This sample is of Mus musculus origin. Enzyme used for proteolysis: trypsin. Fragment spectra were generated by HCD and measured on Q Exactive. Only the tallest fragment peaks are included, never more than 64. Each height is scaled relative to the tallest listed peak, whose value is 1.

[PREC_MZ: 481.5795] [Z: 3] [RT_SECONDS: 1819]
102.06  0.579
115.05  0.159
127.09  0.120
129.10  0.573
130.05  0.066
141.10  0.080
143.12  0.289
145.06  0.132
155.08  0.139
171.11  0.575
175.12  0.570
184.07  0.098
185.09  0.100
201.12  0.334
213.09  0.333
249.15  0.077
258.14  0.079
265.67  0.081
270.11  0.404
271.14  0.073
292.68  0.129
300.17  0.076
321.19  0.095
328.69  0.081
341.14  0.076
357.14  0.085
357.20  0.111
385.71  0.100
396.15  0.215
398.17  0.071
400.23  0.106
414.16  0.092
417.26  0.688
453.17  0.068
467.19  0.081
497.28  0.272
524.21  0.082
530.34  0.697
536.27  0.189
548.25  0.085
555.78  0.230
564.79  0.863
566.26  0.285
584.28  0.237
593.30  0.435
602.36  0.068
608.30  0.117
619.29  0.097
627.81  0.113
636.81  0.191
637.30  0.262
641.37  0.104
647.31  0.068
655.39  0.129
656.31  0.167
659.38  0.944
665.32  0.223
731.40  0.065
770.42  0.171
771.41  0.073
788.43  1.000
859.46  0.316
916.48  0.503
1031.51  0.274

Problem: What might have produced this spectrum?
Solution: LGSGPDGAEEIK[+114.0429]R
Conf.: 99%
Other contenders: none in contention

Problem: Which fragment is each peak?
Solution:
mz,ion
102.06,immonium E
127.09,internal-GP-CO
143.12,a2
145.06,internal-GS
155.08,internal-GP
171.11,b2
175.12,y1
185.09,internal-PD-CO
213.09,internal-PD
258.14,b3
265.67,y3++
270.11,internal-GPD
321.19,y4-H2O++
341.14,internal-PDGA
357.14,internal-SGPD
385.71,y5-H2O++
400.23,y2-NH3
417.26,y2
530.34,y3
555.78,y9-H2O++
564.79,y9++
566.26,b7-H2O
593.30,y10++
627.81,y11-H2O++
636.81,y11++
637.30,b8-H2O
641.37,y4-H2O
656.31,y12-H2O++
659.38,y4
665.32,y12++
770.42,y5-H2O
788.43,y5
859.46,y6
916.48,y7
1031.51,y8

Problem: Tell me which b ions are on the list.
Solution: b2 and b3.

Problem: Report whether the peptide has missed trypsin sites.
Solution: No missed sites.

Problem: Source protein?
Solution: Ribosomal protein S6 kinase alpha-1 (Rps6ka1, P18653), residues 294 to 306.